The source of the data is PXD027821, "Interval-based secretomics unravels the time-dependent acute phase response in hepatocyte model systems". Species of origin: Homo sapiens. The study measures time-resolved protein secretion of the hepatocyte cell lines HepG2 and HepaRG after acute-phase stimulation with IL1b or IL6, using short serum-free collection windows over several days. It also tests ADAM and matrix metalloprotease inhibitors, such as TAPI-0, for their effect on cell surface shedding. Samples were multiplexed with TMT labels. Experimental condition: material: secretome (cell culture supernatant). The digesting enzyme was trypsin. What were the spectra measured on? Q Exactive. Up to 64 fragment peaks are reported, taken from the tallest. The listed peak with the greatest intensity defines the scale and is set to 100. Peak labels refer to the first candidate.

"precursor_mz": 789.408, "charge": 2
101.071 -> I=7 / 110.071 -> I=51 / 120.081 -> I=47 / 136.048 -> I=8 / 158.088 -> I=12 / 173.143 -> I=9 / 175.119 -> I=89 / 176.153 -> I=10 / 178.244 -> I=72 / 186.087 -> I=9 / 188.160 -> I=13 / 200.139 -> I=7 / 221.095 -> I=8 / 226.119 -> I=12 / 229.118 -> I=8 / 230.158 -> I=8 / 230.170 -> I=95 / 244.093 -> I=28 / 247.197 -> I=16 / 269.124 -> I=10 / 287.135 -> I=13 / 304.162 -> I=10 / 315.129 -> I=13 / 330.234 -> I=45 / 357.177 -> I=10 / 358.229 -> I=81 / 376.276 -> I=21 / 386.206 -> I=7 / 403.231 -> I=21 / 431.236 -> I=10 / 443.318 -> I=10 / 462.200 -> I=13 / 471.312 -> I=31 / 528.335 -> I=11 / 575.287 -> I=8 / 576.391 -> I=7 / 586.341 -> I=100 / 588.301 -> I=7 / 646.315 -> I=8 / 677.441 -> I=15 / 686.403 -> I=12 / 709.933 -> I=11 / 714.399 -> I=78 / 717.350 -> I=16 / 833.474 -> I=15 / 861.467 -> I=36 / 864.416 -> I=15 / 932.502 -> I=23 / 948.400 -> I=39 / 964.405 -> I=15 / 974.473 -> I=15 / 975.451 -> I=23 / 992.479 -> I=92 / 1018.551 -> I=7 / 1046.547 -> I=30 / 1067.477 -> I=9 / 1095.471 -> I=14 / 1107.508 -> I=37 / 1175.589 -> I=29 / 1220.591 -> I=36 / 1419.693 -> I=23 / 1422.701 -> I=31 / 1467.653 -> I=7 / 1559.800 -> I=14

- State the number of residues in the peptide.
  11 residues long.

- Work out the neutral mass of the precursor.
  Neutral mass: 1576.801 Da; formula: (m/z − 1.00728) × 2.

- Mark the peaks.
  175.119 y1; 304.162 y2; 403.231 y3; 646.315 y5; 717.350 y6; 864.416 y7; 992.479 y8; 1107.508 y9; 1220.591 y10; 358.229 b1; 471.312 b2; 586.341 b3; 714.399 b4; 861.467 b5; 932.502 b6; 1046.547 b7; 1175.589 b8; 287.135 y2-NH3; 386.206 y3-NH3; 974.473 y8-H2O; 975.451 y8-NH3; 330.234 a1; 443.318 a2; 686.403 a4; 833.474 a5; 1018.551 a7; 186.087 int. AN; 229.118 int. ID; 244.093 int. DQ; 315.129 int. ANE; 357.177 int. IDQ; 462.200 int. DQFA; 101.071 imm(Q); 120.081 imm(F); 230.170 tag ion

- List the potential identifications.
  [+229.1629]-QIDQFANEVER (high)